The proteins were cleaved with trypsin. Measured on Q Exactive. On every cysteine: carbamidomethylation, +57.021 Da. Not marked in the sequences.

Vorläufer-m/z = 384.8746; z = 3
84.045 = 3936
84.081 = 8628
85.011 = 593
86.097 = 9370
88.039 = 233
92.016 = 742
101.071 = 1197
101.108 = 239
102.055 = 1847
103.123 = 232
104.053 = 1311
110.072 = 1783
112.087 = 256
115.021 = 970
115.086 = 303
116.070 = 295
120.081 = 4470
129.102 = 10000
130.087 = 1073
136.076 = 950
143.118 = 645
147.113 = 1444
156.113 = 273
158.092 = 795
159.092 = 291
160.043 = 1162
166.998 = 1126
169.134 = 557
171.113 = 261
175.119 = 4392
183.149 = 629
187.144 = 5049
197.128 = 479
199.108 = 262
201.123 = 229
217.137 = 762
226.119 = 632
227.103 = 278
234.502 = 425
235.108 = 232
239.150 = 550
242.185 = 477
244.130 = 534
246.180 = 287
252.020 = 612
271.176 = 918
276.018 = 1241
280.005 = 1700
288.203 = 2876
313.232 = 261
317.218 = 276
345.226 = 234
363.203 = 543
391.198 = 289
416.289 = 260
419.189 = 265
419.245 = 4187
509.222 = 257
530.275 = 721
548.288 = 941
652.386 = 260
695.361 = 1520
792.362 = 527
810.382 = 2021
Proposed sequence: TLKDFEMIR - confident
Formula: C51H85N13O15S | Calculated mass: 1151.6009 Da | Precursor error: +0.9 ppm | Explained intensity: 62% | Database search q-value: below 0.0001 | Order not shown by the fragments: T1-K3
Explained peaks:
84.045 = 3936 = imm(E-H2O)
84.081 = 8628 = imm(K-NH3)
85.011 = 593 = ?
86.097 = 9370 = imm(L/I)
88.039 = 233 = imm(D)
92.016 = 742 = ?
101.071 = 1197 = ?
101.108 = 239 = imm(K)
102.055 = 1847 = imm(E)
103.123 = 232 = ?
104.053 = 1311 = imm(M)
110.072 = 1783 = ?
112.087 = 256 = imm(R-NH3)
115.021 = 970 = ?
115.086 = 303 = ?
116.070 = 295 = ?
120.081 = 4470 = imm(F)
129.102 = 10000 = ?
130.087 = 1073 = ?
136.076 = 950 = ?
143.118 = 645 = ?
147.113 = 1444 = ?
156.113 = 273 = ?
158.092 = 795 = y1-NH3+
159.092 = 291 = ?
160.043 = 1162 = ?
166.998 = 1126 = ?
169.134 = 557 = ?
171.113 = 261 = ?
175.119 = 4392 = y1+
183.149 = 629 = ?
187.144 = 5049 = a2+
197.128 = 479 = b2-H2O+
199.108 = 262 = ?
201.123 = 229 = ?
217.137 = 762 = ?
226.119 = 632 = ?
227.103 = 278 = ?
234.502 = 425 = ?
235.108 = 232 = ?
239.150 = 550 = ?
242.185 = 477 = int(LK)
244.130 = 534 = int(KD)
246.180 = 287 = ?
252.020 = 612 = ?
271.176 = 918 = y2-NH3+
276.018 = 1241 = ?
280.005 = 1700 = ?
288.203 = 2876 = y2+
313.232 = 261 = ?
317.218 = 276 = ?
345.226 = 234 = ?
363.203 = 543 = ?
391.198 = 289 = int(KDF)
416.289 = 260 = ?
419.189 = 265 = ?
419.245 = 4187 = y3+
509.222 = 257 = ?
530.275 = 721 = y4-H2O+
548.288 = 941 = y4+
652.386 = 260 = ?
695.361 = 1520 = y5+
792.362 = 527 = ?
810.382 = 2021 = y6+